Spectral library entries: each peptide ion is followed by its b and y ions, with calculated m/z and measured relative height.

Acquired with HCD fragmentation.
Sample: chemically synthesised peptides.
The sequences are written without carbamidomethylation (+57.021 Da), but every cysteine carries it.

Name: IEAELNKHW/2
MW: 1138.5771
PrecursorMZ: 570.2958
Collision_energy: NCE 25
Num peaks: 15
205.097 31 y1
243.134 68 b2
314.171 21 b3
342.156 14 y2
443.214 12 b4
449.233 65 y7²⁺
468.251 20 b8²⁺
470.251 6 y3
513.754 41 y8²⁺
584.294 16 y4
697.378 18 y5
798.436 5 b7
826.421 20 y6
897.458 100 y7
1026.500 16 y8

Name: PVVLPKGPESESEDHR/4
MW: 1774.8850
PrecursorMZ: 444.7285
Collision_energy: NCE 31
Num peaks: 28
156.593 8 y2²⁺
175.119 21 y1
197.128 44 b2
214.106 7 y3²⁺
296.197 38 b3
312.178 81 y2
322.143 11 y5²⁺
362.488 16 y9³⁺
409.281 15 b4
427.205 20 y3
430.181 5 y7²⁺
456.544 27 y12³⁺
459.276 4 b9²⁺
494.239 7 y13³⁺
527.262 6 y14³⁺
543.228 12 y9²⁺
556.247 15 y4
560.285 3 y15³⁺
567.314 4 b11²⁺
571.739 31 y10²⁺
635.787 22 y11²⁺
643.279 36 y5
684.313 100 y12²⁺
740.855 20 y13²⁺
772.322 6 y6
859.354 13 y7
988.397 5 y8
1142.471 14 y10

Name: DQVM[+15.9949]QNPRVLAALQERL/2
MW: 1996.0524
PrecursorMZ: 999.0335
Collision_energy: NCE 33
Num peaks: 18
244.093 93 b2
288.203 46 y2
343.161 39 b3
417.246 7 y3
490.197 11 b4
493.230 4 b8²⁺
545.304 11 y4
633.388 57 y11²⁺
658.388 11 y5
670.343 4 b12²⁺
690.410 14 y12²⁺
729.425 18 y6
754.439 21 y13²⁺
800.462 21 y7
913.547 29 y8
933.486 25 b16²⁺
941.520 100 y16²⁺
1012.615 18 y9